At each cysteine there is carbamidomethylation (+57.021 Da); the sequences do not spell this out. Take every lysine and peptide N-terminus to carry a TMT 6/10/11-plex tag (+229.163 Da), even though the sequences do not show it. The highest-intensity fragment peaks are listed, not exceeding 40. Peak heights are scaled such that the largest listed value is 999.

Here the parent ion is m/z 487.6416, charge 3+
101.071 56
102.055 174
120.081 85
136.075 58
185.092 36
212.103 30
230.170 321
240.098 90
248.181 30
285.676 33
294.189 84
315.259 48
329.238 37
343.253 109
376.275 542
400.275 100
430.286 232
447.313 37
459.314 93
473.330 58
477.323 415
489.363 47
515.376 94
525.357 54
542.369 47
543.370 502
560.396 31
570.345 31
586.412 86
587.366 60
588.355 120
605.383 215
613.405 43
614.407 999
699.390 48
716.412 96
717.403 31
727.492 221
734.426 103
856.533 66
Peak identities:
b4: 614.407
y1: 376.275
b3: 543.370
y2: 477.323
intact tag: 230.170
b2: 430.286
b5: 727.492
y3: 605.383
imm. E: 102.055
y3-NH3: 588.355
b1: 343.253
y4: 734.426
y4-H2O: 716.412
a3: 515.376
y2-H2O: 459.314
a4: 586.412
y3-H2O²⁺: 294.189
b6: 856.533
y3-H2O: 587.366
imm. Q: 101.071
b3-H2O: 525.357
a1: 315.259
y4-NH3: 717.403
Putative peptide: LSLAIEQTK
Confidence: near certain, 99%
Formula: C60[13C]8H119N13[15N]2O19
Calculated monoisotopic mass: 1459.9016 Da
Error: +1.0 ppm
Matched intensity: 85%
Bonds covered: 8 of 8
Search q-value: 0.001
From protein: Actin-related protein 5 (ACTR5, Q5ZJA4)

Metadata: Sample origin: Gallus gallus. Conditions of this sample: strain: specific-pathogen-free chicken; material: bursa of Fabricius; fraction: 8. Enzyme: trypsin. Peptides were fragmented with HCD and the spectra were recorded on Q Exactive Plus.